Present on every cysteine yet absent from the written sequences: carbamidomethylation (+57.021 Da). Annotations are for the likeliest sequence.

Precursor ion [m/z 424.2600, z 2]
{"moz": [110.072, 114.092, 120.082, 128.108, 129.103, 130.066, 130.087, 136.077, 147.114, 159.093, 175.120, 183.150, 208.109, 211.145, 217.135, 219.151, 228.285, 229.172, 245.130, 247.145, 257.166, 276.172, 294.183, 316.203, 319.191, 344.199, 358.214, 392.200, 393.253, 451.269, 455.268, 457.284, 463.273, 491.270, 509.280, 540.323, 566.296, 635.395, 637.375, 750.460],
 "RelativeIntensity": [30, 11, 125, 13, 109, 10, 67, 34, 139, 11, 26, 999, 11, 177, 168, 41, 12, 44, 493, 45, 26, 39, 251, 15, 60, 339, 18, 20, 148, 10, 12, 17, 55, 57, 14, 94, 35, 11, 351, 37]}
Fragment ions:
  147.114 y1 +K
  294.183 y2 +F
  393.253 y3 +V
  540.323 y4 +F
  637.375 y5 +P
  319.191 y5++
  750.460 y6 +L
  211.145 b2 +PL
  455.268 b4 +PF
  129.103 y1-H2O
  130.087 y1-NH3
  276.172 y2-H2O
  183.150 a2
  217.135 internal-PF-CO
  219.151 internal-FV-CO
  245.130 internal-PF
  247.145 internal-FV
  344.199 internal-PFV
  358.214 internal-LPF
  457.284 internal-LPFV
  491.270 internal-PFVF
  120.082 Imm-F
Leading candidate: PLPFVFK (near certain, 99%)
Mods: none | Elemental formula: C45H66N8O8 | Monoisotopic mass: 846.5004 Da | Share of listed intensity explained: 91% | Cleavages seen: 6 of 6 | Neutral mass: 846.505 Da | Residues the ladder does not order: none

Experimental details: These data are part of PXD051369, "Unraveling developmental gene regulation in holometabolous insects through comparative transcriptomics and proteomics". The sample was prepared from Bombyx mori. Sample conditions: material: whole animal; time: egg, freshly laid (white); stage: egg. Peptides were produced with trypsin as the protease. Fragmentation was carried out by HCD, with Orbitrap Exploris 480 as the instrument.